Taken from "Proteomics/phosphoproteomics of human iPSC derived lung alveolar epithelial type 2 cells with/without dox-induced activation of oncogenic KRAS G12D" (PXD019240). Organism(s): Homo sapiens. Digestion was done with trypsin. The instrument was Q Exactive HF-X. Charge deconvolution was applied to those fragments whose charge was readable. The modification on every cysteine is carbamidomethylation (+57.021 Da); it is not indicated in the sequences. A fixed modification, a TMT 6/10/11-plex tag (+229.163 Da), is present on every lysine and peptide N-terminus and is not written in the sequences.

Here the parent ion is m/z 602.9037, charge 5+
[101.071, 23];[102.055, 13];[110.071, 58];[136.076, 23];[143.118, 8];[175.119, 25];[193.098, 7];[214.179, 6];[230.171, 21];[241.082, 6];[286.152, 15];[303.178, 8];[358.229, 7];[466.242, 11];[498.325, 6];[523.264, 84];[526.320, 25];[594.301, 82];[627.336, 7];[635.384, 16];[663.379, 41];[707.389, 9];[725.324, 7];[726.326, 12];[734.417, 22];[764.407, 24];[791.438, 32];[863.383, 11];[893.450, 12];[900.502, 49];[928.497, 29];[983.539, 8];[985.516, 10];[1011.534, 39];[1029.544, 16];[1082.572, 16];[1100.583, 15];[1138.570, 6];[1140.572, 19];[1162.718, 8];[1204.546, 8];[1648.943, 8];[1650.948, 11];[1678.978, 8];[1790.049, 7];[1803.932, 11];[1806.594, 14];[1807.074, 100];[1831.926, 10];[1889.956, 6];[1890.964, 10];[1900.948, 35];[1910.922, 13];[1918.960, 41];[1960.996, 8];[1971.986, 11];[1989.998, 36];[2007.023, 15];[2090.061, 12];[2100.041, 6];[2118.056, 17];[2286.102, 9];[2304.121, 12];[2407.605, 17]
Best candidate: AGPAHAGHTAPMRPSYSAQEGLAGYQR - 99%
Mods: only the fixed ones
Molecular formula: C127[13C]4H201N40[15N]O39S
Matched intensity: 75%
Species: Homo sapiens
Measured neutral mass: 3009.482 Da
Peaks accounted for: 101.071 (imm(Q)); 102.055 (imm(E)); 110.071 (imm(H)); 136.076 (imm(Y)); 175.119 (y1); 230.171 (cleaved tag); 286.152 (y2-NH3); 303.178 (y2); 358.229 (b2); 466.242 (y3); 498.325 (a4); 523.264 (y4); 526.320 (b4); 594.301 (y5); 635.384 (a5); 663.379 (b5); 707.389 (y6); 734.417 (b6); 764.407 (y7); 791.438 (b7); 893.450 (y8); 900.502 (a8); 928.497 (b8); 1011.534 (b9-H2O); 1029.544 (b9); 1082.572 (b10-H2O); 1100.583 (b10); 1803.932 (a16); 1831.926 (b16); 1890.964 (a17); 1900.948 (b17-H2O); 1910.922 (y17); 1918.960 (b17); 1971.986 (b18-H2O); 1989.998 (b18); 2090.061 (a19); 2100.041 (b19-H2O); 2118.056 (b19); 2286.102 (b21-H2O); 2304.121 (b21)